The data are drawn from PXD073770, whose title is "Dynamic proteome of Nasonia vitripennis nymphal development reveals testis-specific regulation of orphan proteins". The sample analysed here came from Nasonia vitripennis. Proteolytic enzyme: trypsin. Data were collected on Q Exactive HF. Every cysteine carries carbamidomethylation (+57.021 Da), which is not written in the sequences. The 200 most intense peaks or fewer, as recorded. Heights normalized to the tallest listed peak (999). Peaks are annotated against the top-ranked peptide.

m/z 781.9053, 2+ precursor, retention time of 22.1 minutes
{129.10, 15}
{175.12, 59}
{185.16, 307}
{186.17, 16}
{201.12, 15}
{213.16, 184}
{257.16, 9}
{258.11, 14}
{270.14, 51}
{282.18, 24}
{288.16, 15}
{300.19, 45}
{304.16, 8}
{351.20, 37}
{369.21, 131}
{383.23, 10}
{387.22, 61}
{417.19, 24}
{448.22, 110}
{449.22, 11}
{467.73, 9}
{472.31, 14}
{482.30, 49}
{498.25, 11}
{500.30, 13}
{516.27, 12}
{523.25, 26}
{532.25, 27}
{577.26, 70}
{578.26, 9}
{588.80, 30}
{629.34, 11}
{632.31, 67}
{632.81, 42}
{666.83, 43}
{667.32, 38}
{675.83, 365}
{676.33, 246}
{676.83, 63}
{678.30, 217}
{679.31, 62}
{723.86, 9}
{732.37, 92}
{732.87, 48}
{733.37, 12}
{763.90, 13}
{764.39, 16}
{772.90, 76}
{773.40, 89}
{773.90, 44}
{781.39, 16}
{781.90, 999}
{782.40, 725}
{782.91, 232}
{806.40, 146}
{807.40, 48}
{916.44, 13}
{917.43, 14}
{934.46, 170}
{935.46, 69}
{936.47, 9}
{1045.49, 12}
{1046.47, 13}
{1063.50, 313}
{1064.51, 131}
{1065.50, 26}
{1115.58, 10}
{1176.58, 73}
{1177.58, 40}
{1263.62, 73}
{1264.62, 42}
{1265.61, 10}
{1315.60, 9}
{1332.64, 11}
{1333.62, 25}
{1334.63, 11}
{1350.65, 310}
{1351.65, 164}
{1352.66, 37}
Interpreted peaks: 175.12: y1; 304.16: y2; 448.22: y4; 577.26: y5; 678.30: y6; 806.40: y7; 934.46: y8; 467.73: y8(2+); 1063.50: y9; 532.25: y9(2+); 1176.58: y10; 588.80: y10(2+); 1263.62: y11; 632.31: y11(2+); 1350.65: y12; 675.83: y12(2+); 732.37: y13(2+); 213.16: b2; 300.19: b3; 387.22: b4; 500.30: b5; 629.34: b6; 1115.58: b10; 916.44: y8-H2O; 917.43: y8-NH3; 1045.49: y9-H2O; 1046.47: y9-NH3; 523.25: y9-H2O(2+); 1332.64: y12-H2O; 1333.62: y12-NH3; 666.83: y12-H2O(2+); 667.32: y12-NH3(2+); 723.86: y13-NH3(2+); 282.18: b3-H2O; 369.21: b4-H2O; 482.30: b5-H2O; 185.16: a2; 472.31: a5; 772.90: precursor-H2O(2+); 781.90: precursor(2+); 201.12: internal-IS; 257.16: internal-QK; 258.11: internal-EQ; 270.14: internal-ISS-H2O; 288.16: internal-ISS; 417.19: internal-SSIE; 186.17: a2 iso1; 449.22: y4 iso1; 578.26: y5 iso1; 632.81: y11(2+) iso1; 676.33: y12(2+) iso1; 676.83: y12(2+) iso2; 679.31: y6 iso1; 732.87: y13(2+) iso1; 733.37: y13(2+) iso2; 773.40: precursor-H2O(2+) iso1; 773.90: precursor-H2O(2+) iso2; 782.40: precursor(2+) iso1; 782.91: precursor(2+) iso2; 807.40: y7 iso1; 935.46: y8 iso1; 936.47: y8 iso2; 1064.51: y9 iso1; 1177.58: y10 iso1; 1264.62: y11 iso1; 1334.63: y12-NH3 iso1; 1351.65: y12 iso1; 1352.66: y12 iso2
Putative peptide: VISSIEQKTEGSER
Posterior probability: 99%
Next best: none
Elemental formula: C64H111N19O26
Cleavages seen: 12 of 13
Measured neutral mass: 1561.796 Da
Residues whose order the peaks leave open: G11-S12